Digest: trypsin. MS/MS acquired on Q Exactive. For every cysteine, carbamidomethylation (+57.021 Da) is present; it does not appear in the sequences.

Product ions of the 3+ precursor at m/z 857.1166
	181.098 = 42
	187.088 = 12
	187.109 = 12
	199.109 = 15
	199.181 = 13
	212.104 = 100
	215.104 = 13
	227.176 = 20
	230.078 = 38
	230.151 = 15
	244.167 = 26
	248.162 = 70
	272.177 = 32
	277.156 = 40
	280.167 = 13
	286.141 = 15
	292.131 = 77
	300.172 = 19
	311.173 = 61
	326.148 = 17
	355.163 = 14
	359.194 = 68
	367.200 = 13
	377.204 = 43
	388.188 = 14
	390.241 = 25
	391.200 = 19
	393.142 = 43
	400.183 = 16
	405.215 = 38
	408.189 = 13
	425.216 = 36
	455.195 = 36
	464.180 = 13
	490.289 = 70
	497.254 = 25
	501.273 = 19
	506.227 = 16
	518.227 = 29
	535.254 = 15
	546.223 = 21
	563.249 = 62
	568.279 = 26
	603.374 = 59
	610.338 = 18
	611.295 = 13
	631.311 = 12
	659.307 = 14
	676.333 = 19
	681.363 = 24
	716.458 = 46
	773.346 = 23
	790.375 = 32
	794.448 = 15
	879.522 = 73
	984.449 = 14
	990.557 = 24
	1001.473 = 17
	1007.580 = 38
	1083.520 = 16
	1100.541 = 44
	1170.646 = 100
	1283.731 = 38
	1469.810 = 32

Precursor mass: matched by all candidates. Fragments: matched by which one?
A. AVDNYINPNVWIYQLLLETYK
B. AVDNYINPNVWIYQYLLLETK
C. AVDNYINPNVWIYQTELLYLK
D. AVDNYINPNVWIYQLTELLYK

Final answer: B, AVDNYINPNVWIYQYLLLETK. The b and y ions that match come to 12 for A, 17 for B, 12 for C and 12 for D.

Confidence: near certain
Marked peaks:
187.109,int VD-CO
199.181,int LL-CO
212.104,int NP
215.104,int VD
227.176,int LL
230.078,int DN
230.151,y2-H2O
248.162,y2
272.177,int WI-CO
277.156,int YI
286.141,b3
292.131,int YQ
300.172,int WI
311.173,int PNV
326.148,int NPN
359.194,y3-H2O
377.204,y3
390.241,int YLL
391.200,int NYI
393.142,int DNY
400.183,b4
405.215,int IYQ
425.216,int NPNV
455.195,int YQY
490.289,y4
497.254,int PNVW
506.227,int DNYI
535.254,a5
546.223,b5-NH3
563.249,b5
568.279,int IYQY
603.374,y5
610.338,int PNVWI
659.307,b6-NH3
676.333,b6
716.458,y6
773.346,b7-NH3
790.375,b7
879.522,y7
984.449,b9-NH3
990.557,y8-NH3
1001.473,b9
1007.580,y8
1083.520,b10-NH3
1100.541,b10
1170.646,y9
1283.731,y10
1469.810,y11